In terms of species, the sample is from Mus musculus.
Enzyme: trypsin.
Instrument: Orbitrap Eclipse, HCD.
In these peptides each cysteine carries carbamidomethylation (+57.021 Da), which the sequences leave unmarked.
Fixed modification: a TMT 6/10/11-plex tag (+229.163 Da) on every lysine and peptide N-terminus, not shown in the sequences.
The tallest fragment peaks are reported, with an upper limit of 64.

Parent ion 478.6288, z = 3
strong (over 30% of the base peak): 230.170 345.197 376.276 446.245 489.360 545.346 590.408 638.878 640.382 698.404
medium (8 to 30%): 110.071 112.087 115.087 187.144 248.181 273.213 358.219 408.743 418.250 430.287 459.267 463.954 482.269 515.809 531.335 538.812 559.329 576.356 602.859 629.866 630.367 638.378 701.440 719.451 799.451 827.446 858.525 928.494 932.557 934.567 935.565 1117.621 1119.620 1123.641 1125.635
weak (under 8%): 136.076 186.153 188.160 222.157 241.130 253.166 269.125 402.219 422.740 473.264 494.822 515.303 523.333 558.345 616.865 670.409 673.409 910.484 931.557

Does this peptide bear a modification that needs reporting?
None to report.

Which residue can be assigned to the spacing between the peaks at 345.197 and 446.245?
For a gap of 101.048, the match is threonine (T), with residue mass 101.048.

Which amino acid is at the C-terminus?
Lysine, symbol K.

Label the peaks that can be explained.
376.276 y1, 489.360 y2, 590.408 y3, 719.451 y4, 494.822 y6^2+, 545.346 y7^2+, 345.197 b1, 446.245 b2, 559.329 b3, 358.219 b4^2+, 422.740 b5^2+, 473.264 b6^2+, 701.440 y4-H2O, 858.525 y5-NH3, 698.404 b4-NH3, 827.446 b5-NH3, 928.494 b6-NH3, 418.250 a2, 531.335 a3, 112.087 imm(R-NH3), 230.170 whole tag

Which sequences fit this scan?
DTLRETIK
How sure: almost certain

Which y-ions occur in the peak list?
y1, y2, y3, y4, y6 and y7.

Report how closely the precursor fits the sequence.
With a calculated m/z of 478.6291, the error comes to -0.7 ppm.

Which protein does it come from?
Neuroligin-3 (Nlgn3, Q8BYM5), residues 425 to 432; it is shared, with other genes numbering 1.

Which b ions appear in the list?
b1, b2, b3, b4, b5 and b6.